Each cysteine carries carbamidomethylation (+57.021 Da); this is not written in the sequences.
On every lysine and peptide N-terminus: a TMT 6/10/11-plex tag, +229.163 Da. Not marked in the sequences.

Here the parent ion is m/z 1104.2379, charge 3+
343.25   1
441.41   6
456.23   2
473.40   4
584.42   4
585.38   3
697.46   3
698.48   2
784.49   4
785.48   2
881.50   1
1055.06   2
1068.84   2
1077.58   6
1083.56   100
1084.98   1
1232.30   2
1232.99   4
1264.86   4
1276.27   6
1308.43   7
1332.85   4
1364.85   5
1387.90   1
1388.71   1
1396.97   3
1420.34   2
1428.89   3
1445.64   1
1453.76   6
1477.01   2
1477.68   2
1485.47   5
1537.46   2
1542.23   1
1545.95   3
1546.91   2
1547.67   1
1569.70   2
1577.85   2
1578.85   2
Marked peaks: 473.40 = y(8)(2+) | 343.25 = b(1) | 584.42 = b(3) | 697.46 = b(4) | 784.49 = b(5) | 1477.01 = b(26)(2+) | 785.48 = b(5) isotope
Possible identities:
* LLQISPSSGTTVTSVVGFSCDGM(ox)RPEAIR: 90%
Modified residues: oxidation on M23
Chemical formula: C138[13C]4H237N38[15N]O47S2
Monoisotopic mass: 3309.6900 Da
Precursor error: +0.6 ppm
Neutral mass: 3309.692 Da
Order not fixed by the main ion series: L2-Q3, P6-D21, G22-E26, A27-R29

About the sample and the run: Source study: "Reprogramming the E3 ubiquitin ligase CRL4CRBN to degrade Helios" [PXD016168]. Sample source (organism): Homo sapiens. Conditions of this sample: run type: fraction series; strain: Jurkat; material: cells; health: T-cell acute lymphoblastic leukemia cell line; time: 4 hours; tmt channels: vehicle (DMSO) x3, ALV1 1 µM, ALV2 1 µM; fraction: 3. Cleaved with trypsin. Fragmentation by CID; spectra measured on Orbitrap Fusion Lumos. The fragment scans are low resolution (about ±0.5 m/z).